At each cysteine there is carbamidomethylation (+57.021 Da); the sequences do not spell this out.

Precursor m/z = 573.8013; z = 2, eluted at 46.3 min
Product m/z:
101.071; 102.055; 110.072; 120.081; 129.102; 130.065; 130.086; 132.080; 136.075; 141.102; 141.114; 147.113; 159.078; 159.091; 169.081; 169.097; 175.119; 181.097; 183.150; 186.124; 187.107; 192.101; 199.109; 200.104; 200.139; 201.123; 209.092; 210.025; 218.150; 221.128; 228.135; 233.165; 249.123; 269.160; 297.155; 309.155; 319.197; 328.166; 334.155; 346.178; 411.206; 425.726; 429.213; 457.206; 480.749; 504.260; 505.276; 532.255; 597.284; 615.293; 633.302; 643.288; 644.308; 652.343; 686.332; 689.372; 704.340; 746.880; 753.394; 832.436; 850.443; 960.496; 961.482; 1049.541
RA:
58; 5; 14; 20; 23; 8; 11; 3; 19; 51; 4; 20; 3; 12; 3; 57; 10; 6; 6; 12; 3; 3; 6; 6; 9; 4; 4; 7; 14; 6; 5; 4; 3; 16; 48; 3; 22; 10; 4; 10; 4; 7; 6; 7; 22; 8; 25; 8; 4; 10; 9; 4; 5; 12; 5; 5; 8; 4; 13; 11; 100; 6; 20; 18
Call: PAQPTFWTAK (confidence 0.99)
Formula: C55H79N13O14; Monoisotopic mass: 1145.5869 Da; Precursor error: +1.0 ppm; Intensity explained: 79%; Cleavages seen: 9 of 9; Observed mass: 1145.588 Da; Order not fixed by the main ion series: none
Identified fragments: y1 at 147.11; y2 at 218.15; y3 at 319.20; y4 at 505.28; y5 at 652.34; y6 at 753.39; y7 at 850.44; y7^2 at 425.73; y9 at 1049.54; b2 at 169.10; b3 at 297.16; y1-18 at 129.10; y1-17 at 130.09; y2-18 at 200.14; y2-17 at 201.12; y7-18 at 832.44; y8-18 at 960.50; y8-17 at 961.48; y8-18^2 at 480.75; a2 at 141.10; a3 at 269.16; internal-PT-18 at 181.10; internal-PT at 199.11; internal-AQ at 200.10; internal-TF-28 at 221.13; internal-TF at 249.12; internal-PTF-18 at 328.17; internal-FW at 334.16; internal-PTF at 346.18; internal-PTFW at 532.26; internal-PTFWT at 633.30; internal-PTFWTA at 704.34; immonium Q at 101.07; immonium F at 120.08; immonium W at 159.09

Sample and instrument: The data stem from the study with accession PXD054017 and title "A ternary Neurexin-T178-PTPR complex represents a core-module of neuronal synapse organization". The study covers Mus musculus and Rattus norvegicus. Digestion of the proteins employed trypsin.